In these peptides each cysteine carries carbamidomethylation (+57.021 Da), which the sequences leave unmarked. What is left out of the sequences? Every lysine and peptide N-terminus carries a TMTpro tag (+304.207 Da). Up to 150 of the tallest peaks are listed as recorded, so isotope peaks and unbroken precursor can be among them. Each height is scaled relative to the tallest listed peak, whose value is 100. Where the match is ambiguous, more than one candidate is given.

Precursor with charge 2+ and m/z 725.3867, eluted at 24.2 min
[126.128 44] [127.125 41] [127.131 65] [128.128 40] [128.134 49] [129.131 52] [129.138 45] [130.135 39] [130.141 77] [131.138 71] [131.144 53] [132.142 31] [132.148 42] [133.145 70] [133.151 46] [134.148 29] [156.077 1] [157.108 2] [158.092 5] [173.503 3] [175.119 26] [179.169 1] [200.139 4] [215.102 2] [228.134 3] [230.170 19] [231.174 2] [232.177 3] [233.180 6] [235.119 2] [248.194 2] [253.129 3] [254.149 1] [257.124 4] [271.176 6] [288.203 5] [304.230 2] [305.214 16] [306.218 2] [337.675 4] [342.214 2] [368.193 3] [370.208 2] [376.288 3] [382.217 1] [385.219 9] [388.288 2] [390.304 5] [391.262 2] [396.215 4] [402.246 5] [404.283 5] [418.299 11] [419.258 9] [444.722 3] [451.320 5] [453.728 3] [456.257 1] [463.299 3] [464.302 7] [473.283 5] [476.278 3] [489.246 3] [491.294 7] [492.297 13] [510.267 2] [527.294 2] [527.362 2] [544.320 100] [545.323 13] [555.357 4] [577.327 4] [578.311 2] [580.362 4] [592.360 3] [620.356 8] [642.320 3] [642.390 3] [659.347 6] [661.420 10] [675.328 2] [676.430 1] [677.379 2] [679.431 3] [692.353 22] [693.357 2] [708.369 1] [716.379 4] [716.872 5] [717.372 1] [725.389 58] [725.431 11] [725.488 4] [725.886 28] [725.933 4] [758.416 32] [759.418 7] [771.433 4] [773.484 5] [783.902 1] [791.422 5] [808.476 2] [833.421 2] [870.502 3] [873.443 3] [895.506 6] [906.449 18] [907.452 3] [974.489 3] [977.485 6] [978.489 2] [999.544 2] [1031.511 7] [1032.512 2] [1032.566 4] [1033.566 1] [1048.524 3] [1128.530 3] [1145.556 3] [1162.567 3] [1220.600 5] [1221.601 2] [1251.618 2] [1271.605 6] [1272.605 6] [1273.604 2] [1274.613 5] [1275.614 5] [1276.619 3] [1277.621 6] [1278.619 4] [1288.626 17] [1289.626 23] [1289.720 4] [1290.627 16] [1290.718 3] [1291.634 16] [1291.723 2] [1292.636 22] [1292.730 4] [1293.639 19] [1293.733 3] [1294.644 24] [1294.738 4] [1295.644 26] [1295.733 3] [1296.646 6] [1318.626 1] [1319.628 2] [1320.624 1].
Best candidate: NGTDVDAANLR
Confidence: 0.99
Modifications: only the fixed ones
Formula: C53[13C]7H101N17[15N]2O22
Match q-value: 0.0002
Matched peaks: y5 at 544.320; reporter at 130.141; reporter at 131.138; reporter at 133.145; reporter at 127.131; p²⁺ at 725.389; reporter at 131.144; reporter at 129.131; reporter at 128.134; reporter at 133.151; reporter at 129.138; reporter at 126.128; reporter at 132.148; reporter at 127.125; reporter at 128.128; reporter at 130.135; y7 at 758.416; reporter at 132.142; reporter at 134.148; p²⁺ M+1 at 725.886; y1 at 175.119; b4 at 692.353; b6 at 906.449; cleaved tag at 305.214; y5 M+1 at 545.323; b1 at 419.258; y3-NH3 at 385.219; y10 at 1031.511; y7 M+1 at 759.418; y6 at 659.347; b7 at 977.485; y2-NH3 at 271.176; y2 at 288.203; y1-NH3 at 158.092; b5 at 791.422; p-NH3²⁺ at 716.872; y3 at 402.246; y4 at 473.283; internal-AAN at 257.124; p-H2O²⁺ at 716.379; internal-NL-CO at 200.139; b3 at 577.327; b8 at 1048.524; y6-NH3 at 642.320; y8 at 873.443; b9 at 1162.567; internal-NL at 228.134; y9 at 974.489; b6 M+1 at 907.452; b2 at 476.278; y5-NH3 at 527.294; cleaved tag M+1 at 306.218; y10 M+1 at 1032.512; b4-NH3 at 675.328; b4 M+1 at 693.357; a1 at 391.262; b7 M+1 at 978.489; internal-DV at 215.102; internal-AANL at 370.208; y1-H2O at 157.108; p-NH3²⁺ M+1 at 717.372; y4-NH3 at 456.257

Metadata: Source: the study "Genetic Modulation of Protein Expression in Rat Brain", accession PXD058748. The sample was taken from Rattus norvegicus. Experimental condition: material: whole brain. Digestion of the proteins employed trypsin. Recorded with HCD fragmentation (instrument: Orbitrap Fusion).